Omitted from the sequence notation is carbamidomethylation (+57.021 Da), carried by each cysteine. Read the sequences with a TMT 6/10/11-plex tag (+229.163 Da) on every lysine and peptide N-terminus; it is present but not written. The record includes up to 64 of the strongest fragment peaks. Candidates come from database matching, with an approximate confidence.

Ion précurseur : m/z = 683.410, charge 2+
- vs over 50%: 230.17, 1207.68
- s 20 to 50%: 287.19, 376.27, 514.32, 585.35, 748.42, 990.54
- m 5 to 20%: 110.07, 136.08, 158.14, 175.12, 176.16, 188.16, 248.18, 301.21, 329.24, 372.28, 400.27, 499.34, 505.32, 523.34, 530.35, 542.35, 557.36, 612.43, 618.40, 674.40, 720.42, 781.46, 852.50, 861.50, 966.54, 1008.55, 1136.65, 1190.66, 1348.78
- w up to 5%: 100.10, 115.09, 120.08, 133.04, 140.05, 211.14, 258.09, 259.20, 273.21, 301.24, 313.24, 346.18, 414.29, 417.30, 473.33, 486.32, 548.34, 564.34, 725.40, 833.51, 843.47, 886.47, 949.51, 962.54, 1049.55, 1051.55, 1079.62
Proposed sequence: GLNAYLEK - 0.99
Modified residues: only the fixed ones | Chemical formula: C57[13C]8H106N12[15N]2O17 | Bonds covered: 7 of 7 | Protein: Dynein axonemal heavy chain 7 (NEMVEDRAFT_v1g246369, A7SNG1) | Species: Nematostella vectensis
Assigned peaks: Imm-Y 136.08, cleaved tag 230.17, a1 259.20, b1 287.19, a2 372.28, y1 376.27, b2 400.27, a3 486.32, y2 505.32, b3 514.32, a4 557.36, b4 585.35, y3 618.40, p-18(2+) 674.40, a5 720.42, b5 748.42, y4 781.46, a6 833.51, y5 852.50, b6 861.50, y6-17 949.51, a7 962.54, y6 966.54, b7 990.54, y7 1079.62

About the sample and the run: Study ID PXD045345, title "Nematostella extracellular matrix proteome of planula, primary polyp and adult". The sample under study is from Nematostella vectensis. The sample: material: decellularized mesoglea (extracellular matrix). Enzyme: trypsin. The instrument was Q Exactive.